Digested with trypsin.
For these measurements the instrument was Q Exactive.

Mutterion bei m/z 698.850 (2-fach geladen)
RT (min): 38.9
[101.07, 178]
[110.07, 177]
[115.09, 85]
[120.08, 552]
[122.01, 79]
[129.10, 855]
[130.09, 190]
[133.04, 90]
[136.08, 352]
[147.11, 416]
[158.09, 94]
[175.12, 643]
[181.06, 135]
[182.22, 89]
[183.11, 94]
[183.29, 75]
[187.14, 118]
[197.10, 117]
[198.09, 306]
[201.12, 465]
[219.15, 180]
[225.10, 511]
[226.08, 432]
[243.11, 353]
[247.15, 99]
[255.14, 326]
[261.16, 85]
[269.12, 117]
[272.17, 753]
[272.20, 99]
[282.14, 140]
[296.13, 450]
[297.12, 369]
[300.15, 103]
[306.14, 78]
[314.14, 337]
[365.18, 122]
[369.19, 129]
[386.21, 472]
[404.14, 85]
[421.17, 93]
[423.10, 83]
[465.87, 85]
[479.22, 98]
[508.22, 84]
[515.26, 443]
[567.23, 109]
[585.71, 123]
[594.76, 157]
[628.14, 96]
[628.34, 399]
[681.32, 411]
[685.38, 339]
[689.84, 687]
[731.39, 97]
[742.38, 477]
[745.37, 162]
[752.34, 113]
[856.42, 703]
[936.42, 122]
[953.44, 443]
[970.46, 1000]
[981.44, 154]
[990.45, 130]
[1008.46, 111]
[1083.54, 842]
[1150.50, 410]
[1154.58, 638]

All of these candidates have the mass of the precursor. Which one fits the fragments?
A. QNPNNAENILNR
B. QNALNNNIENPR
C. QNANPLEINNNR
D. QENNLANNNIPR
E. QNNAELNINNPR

The answer is B. A count of matched b and y ions gives 3 for A, 12 for B, 5 for C, 2 for D and 5 for E.

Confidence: 99%
Explained peaks: a1 (101.07), y1-NH3 (158.09), y1 (175.12), b2-H2O (225.10), b2-NH3 (226.08), b2 (243.11), y2-NH3 (255.14), y2 (272.17), b3-H2O (296.13), b3-NH3 (297.12), b3 (314.14), y3-NH3 (369.19), y3 (386.21), y4 (515.26), y5 (628.34), parent-H2O++ (689.84), y6 (742.38), y7 (856.42), y8-NH3 (953.44), y8 (970.46), y9 (1083.54), y10 (1154.58)